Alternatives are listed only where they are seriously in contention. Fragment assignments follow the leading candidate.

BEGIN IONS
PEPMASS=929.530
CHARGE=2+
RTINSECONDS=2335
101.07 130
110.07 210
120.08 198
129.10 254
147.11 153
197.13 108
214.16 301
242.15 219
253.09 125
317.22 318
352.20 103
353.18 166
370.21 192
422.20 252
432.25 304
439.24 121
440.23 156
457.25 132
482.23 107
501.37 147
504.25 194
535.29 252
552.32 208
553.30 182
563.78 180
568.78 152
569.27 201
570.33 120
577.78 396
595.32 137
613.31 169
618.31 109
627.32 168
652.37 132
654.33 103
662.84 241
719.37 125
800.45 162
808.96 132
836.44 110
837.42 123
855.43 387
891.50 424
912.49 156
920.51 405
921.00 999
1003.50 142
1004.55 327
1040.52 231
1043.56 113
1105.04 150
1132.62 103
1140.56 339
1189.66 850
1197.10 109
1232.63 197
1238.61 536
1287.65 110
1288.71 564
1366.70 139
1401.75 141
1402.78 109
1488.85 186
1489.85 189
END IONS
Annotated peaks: 147.11 y1 +K; 501.37 y4 +KLL; 891.50 y8; 1189.66 y11 +GQI; 1488.85 y14 +SLV; 808.96 y15²⁺ +Q; 242.15 b2 +QI; 370.21 b3 +Q; 457.25 b4 +S; 570.33 b5 +L; 129.10 y1-H2O; 800.45 y15-NH3²⁺; 352.20 b3-H2O; 353.18 b3-NH3; 552.32 b5-H2O; 553.30 b5-NH3; 652.37 b6-NH3; 101.07 a1; 214.16 a2; 1489.85 y14+i
Likeliest peptide: QIQSLVGQIGSMDKLLK
Confidence: 0.99
Intensity explained: 31%; Organism: Cellulophaga lytica

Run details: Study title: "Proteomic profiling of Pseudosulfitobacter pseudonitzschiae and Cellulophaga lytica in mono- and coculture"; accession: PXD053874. Species listed for the study: Cellulophaga lytica and Pseudosulfitobacter pseudonitzschiae. Protease used: trypsin. The mass spectrometer used was Orbitrap Exploris 480, with HCD as the fragmentation method.